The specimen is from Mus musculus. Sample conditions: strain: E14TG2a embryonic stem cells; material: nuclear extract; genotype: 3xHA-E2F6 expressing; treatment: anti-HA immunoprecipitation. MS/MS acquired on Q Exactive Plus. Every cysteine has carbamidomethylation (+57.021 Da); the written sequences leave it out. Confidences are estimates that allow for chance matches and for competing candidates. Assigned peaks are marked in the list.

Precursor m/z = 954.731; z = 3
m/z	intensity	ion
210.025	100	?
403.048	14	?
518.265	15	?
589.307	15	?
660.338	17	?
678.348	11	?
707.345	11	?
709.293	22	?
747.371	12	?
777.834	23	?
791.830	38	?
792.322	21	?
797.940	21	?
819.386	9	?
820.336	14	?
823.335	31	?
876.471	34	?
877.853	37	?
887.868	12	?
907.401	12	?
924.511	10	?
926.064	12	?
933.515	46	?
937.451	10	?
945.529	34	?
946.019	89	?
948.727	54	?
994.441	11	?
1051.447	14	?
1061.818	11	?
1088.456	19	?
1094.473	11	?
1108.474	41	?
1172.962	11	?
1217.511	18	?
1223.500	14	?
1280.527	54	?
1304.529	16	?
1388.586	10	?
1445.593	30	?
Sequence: no peptide assigned
Precursor neutral mass: 2861.171 Da